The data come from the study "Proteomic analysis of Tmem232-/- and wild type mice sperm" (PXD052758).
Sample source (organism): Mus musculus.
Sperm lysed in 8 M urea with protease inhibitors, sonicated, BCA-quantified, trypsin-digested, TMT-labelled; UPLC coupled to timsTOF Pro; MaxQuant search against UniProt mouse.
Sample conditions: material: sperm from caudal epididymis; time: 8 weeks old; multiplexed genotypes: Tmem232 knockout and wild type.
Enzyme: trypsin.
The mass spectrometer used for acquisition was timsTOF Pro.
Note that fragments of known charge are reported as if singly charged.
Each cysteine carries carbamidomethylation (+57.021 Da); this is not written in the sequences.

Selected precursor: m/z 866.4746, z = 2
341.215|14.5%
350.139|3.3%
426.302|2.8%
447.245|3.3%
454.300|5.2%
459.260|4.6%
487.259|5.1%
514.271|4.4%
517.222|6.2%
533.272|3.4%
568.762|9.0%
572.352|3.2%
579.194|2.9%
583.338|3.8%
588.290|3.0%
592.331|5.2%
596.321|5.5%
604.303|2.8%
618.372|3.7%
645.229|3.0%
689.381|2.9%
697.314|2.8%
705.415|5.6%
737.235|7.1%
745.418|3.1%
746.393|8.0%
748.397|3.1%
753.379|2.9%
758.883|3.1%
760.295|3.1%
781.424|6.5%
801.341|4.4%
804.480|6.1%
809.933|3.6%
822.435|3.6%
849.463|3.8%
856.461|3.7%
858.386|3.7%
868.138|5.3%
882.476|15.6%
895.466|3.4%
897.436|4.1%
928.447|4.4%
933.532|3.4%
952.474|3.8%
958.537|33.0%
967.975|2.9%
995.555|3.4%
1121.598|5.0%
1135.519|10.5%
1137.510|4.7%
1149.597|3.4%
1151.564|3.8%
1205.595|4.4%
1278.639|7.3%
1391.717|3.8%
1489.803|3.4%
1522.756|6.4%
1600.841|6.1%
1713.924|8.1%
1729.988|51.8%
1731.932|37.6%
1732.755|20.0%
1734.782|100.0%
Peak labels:
* 592.331 = y6
* 705.415 = y7 +I
* 804.480 = y8 +V
* 933.532 = y9 +E
* 1149.597 = y11 +SE
* 1278.639 = y12 +E
* 1391.717 = y13 +L
* 809.933 = y15²⁺ +QV
* 341.215 = b3 +LQV
* 454.300 = b4 +L
* 583.338 = b5 +E
* 928.447 = b8 +SEE
* 1600.841 = y15-H2O
* 781.424 = b7-H2O
* 1731.932 = p
Peptide: LQVLESEEVITSTVGK (90%)
Theoretical neutral mass: 1730.9302 Da
Precursor error: +2.6 ppm
Backbone bonds with an ion: 8 of 15
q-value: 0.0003
From protein: Androglobin (Adgb, G3UZ78)
Protein positions: 1147-1162
Precursor neutral mass: 1730.935 Da
Order taken from the database: Q2-V3, S6-E7, T11-K16